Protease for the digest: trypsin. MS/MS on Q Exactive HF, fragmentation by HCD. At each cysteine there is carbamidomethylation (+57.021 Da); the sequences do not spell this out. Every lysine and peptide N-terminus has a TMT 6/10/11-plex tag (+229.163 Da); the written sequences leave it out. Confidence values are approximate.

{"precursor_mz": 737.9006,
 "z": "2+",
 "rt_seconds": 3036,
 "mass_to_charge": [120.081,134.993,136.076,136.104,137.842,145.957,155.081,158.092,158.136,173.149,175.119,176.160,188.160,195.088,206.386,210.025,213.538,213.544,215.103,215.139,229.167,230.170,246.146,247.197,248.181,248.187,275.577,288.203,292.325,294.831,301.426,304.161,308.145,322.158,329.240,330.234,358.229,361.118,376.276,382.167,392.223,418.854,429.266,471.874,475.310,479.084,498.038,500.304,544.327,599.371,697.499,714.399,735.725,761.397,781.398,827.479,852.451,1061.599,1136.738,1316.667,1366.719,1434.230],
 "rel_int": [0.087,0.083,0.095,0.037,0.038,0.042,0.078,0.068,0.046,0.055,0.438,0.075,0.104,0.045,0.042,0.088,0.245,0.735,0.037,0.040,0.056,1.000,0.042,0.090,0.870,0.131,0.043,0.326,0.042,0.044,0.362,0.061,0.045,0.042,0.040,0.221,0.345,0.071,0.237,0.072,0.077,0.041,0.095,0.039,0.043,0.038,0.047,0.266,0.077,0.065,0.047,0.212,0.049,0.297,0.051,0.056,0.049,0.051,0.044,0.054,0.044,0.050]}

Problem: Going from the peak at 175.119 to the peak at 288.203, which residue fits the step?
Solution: Here the gap is 113.084, a match for leucine or isoleucine (L/I) with its residue mass of 113.084.

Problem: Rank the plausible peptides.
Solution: QAAVDICAELR
Probability: 99%
Other contenders: none

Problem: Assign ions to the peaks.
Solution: 175.119: y1 | 288.203: y2 | 761.397: y6 | 358.229: b1 | 429.266: b2 | 500.304: b3 | 599.371: b4 | 714.399: b5 | 827.479: b6 | 158.092: y1-NH3 | 330.234: a1 | 361.118: int CAE | 230.170: intact tag

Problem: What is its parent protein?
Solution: Mitochondrial dynamics protein MID51 (Mief1, Q8BGV8), residues 159 to 169.

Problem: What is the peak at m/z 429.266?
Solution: The m/z 429.266 peak is b2, meaning the first 2 residues (QA), charge 1+.